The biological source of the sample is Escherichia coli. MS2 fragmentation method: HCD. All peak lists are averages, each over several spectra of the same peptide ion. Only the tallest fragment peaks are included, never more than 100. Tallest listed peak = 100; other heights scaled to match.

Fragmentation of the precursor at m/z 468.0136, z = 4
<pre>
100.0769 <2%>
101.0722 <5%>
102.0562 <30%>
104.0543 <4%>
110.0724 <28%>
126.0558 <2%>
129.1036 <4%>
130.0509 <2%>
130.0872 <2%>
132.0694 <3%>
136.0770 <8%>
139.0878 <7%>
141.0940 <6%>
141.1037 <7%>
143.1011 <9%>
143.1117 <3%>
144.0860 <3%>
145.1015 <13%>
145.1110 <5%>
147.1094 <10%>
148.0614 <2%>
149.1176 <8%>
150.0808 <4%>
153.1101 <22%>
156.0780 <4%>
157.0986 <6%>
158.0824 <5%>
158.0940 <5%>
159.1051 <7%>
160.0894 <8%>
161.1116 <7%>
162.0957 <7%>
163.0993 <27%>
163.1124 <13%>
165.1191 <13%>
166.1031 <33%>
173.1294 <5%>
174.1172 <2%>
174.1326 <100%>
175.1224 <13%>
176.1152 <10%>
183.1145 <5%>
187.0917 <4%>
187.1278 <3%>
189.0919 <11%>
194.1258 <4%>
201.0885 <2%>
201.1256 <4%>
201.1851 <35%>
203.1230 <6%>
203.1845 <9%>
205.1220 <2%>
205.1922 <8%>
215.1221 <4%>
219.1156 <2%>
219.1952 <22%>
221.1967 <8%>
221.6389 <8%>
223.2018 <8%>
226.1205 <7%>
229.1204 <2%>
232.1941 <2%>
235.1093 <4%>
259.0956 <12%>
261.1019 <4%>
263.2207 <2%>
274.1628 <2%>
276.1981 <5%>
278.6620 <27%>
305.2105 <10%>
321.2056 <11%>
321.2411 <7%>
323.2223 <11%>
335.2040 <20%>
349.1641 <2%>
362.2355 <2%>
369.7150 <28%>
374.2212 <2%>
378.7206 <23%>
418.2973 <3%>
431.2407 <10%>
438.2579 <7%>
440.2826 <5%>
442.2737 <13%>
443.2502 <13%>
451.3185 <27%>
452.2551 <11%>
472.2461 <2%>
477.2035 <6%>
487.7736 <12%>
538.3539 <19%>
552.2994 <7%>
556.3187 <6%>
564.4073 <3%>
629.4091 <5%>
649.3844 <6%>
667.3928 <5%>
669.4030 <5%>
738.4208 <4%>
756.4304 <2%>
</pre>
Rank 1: [iTRAQ8plex]-HNISFAEVESK[iTRAQ8plex], 0.99
PTMs: an iTRAQ 8-plex tag on the N-terminus and an iTRAQ 8-plex tag on K11
Calculated monoisotopic mass: 1868.0253 Da
Explained intensity: 32%
Peak annotations: 102.06 = E immonium, 110.07 = H immonium, 369.72 = b4-18^2+, 278.66 = b2^2+, 451.32 = y1, 378.72 = b4^2+, 335.20 = b3^2+, 538.35 = y2, 442.27 = b1, 443.25 = b5-18^2+, 487.77 = b6^2+, 452.26 = b5^2+, 305.21 = tag ion, 221.64 = b1^2+, 552.30 = b7^2+, 556.32 = b2, 649.38 = y3-18, 669.40 = b3, 667.39 = y3, 738.42 = b4-18, 756.43 = b4